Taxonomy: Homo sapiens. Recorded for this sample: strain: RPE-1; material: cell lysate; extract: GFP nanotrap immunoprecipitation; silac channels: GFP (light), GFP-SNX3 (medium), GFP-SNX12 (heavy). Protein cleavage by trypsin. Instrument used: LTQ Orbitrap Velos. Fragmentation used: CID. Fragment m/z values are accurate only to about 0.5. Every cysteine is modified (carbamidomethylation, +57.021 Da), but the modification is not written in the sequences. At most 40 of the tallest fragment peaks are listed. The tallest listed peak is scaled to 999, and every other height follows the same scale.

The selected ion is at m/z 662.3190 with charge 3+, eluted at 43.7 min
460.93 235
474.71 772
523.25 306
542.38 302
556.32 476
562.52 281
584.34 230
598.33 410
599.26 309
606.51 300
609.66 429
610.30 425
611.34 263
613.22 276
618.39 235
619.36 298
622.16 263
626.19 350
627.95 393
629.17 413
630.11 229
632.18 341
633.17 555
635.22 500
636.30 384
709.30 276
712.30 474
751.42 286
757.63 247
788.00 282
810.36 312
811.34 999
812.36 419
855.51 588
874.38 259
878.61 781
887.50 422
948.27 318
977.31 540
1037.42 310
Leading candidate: R(+10)GQTCVVHYTGM(ox)LEDGK(+8)
ID confidence: very high
Competing matches: none
Mods: a heavy SILAC label on R1, oxidation on M12 and a heavy SILAC label on K17; Molecular formula: C69[13C]12H131N19[15N]6O28S2; Theoretical neutral mass: 1983.9261 Da; Error: +4.5 ppm; Stretches of unproven order: R1-C5, T10-G11, L13-D15, G16-K17
Peak assignments: 474.71: b(8)²⁺ | 556.32: b(9)²⁺ | 613.22: b(5) | 635.22: b(11)²⁺ | 709.30: b(12)²⁺ | 712.30: b(6) | 811.34: b(7) | 812.36: b(7) iso1 | 874.38: y(8) | 887.50: b(15)²⁺ | 1037.42: y(9)